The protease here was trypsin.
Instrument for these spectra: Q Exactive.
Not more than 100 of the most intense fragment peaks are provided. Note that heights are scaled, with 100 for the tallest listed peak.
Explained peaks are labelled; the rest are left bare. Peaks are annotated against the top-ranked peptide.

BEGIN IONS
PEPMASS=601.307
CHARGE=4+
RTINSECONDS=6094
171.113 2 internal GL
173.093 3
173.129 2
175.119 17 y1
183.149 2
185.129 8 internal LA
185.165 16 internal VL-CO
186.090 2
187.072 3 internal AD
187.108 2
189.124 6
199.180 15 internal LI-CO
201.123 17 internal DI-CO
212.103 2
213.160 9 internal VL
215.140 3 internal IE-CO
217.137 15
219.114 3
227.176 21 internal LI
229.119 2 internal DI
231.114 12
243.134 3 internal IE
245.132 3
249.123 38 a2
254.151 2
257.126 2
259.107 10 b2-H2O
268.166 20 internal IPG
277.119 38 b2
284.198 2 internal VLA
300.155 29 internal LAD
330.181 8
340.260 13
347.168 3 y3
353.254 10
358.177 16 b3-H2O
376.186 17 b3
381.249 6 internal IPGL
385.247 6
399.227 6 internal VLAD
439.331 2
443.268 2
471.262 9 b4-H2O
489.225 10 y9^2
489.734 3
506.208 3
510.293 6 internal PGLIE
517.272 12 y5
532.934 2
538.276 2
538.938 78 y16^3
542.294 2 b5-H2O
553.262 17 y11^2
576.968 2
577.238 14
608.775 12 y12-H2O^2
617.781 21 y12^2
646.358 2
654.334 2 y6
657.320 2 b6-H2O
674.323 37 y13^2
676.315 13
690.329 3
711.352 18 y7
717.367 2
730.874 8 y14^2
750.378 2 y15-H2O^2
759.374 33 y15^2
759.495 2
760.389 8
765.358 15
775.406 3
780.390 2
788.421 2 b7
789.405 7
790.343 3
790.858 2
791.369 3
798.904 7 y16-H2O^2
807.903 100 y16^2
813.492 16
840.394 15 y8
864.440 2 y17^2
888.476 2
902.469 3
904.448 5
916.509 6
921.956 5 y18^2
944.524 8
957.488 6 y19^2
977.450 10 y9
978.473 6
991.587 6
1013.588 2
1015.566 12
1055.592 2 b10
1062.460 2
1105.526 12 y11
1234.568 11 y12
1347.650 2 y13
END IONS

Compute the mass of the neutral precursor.
In daltons, 2401.199, from (m/z − 1.00728) × 4.

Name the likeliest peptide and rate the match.
EFVLADIPGLIEGAHEGHGLGDR (99%)

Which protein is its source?
GTPase Obg (obg, A0A9W6GXJ4, Methylocystis echinoides), residues 207 to 229.

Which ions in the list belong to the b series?
b2, b3, b7 and b10.